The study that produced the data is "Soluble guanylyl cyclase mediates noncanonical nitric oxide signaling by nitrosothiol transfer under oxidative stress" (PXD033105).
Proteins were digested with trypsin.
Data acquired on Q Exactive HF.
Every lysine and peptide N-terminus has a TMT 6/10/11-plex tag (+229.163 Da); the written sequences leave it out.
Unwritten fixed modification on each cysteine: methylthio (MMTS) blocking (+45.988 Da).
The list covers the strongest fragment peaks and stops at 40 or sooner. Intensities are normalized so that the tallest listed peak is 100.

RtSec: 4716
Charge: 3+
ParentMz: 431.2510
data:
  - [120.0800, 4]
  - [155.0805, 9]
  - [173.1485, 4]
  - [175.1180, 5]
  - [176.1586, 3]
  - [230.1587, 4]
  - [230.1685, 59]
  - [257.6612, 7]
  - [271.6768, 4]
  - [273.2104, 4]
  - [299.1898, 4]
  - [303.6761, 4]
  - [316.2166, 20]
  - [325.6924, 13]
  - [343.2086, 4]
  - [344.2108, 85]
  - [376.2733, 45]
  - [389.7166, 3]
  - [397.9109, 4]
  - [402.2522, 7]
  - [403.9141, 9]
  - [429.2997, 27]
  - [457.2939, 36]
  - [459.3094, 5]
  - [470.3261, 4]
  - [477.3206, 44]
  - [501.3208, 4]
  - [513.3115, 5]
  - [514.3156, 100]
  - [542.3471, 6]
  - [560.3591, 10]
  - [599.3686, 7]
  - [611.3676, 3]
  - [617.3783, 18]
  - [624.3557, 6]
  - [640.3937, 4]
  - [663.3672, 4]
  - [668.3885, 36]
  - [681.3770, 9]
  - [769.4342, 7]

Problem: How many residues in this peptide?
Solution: Its length is 8 residues.

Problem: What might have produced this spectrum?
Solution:
  NLGPGM[Oxidation]TK | secure, 99%

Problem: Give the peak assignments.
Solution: internal GP = 155.0805, y2-H2O++ = 230.1587, cleaved tag = 230.1685, y3-H2O++ = 303.6761, a1+ = 316.2166, b1+ = 344.2108, y1+ = 376.2733, y5++ = 389.7166, a2+ = 429.2997, b2+ = 457.2939, y2-H2O+ = 459.3094, y2+ = 477.3206, b3+ = 514.3156, y3-CH4SO+ = 560.3591, b4+ = 611.3676, y4-CH4SO+ = 617.3783, y3+ = 624.3557, a5+ = 640.3937, y4-H2O+ = 663.3672, b5+ = 668.3885, y4+ = 681.3770